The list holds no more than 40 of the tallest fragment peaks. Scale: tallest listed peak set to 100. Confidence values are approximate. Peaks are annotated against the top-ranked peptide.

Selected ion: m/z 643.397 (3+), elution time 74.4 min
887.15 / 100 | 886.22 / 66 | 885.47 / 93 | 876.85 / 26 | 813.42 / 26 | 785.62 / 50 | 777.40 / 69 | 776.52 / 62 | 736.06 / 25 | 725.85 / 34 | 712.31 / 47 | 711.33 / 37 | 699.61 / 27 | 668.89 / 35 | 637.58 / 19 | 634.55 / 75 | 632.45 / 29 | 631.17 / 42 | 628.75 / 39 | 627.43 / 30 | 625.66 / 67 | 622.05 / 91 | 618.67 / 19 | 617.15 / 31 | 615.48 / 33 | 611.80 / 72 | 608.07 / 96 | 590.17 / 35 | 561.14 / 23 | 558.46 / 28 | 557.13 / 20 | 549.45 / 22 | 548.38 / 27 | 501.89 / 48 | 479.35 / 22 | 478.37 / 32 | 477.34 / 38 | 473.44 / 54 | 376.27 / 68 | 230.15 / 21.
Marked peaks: y_1 = 376.27; y_5++ = 501.89; y_6++ = 558.46; y_7++ = 615.48; y_9++ = 736.06; y_10++ = 785.62; b_4 = 699.61; b_5 = 813.42; b_10++ = 777.40; parent-H2O+++ = 637.58
Interpretation: [TMT6plex]-EVLQNLGPK[TMT6plex]DK[TMT6plex]
Confidence in the match: 0.99
PTMs: a TMT 6/10/11-plex tag on the N-terminus, a TMT 6/10/11-plex tag on K9 and a TMT 6/10/11-plex tag on K11 | Elemental formula: C78[13C]12H153N18[15N]3O24 | Calculated mass: 1927.1711 Da | Intensity explained: 22% | Bonds covered: 6 of 10 | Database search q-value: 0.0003 | Organism: Homo sapiens | Residues the ladder does not order: L3-Q4, G7-D10

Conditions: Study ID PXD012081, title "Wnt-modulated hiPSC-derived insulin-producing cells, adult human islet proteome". Organism of origin: Homo sapiens. Sample conditions: run type: fraction series; material: hiPSC-derived pancreatic endocrine cells and adult pancreatic islets (mixed in TMT pool); extract: basic pH reversed-phase peptide fraction. Proteolysis was carried out with trypsin. These are CID spectra acquired on Orbitrap Fusion. Fragments were measured at unit resolution, so match them within 0.5 m/z.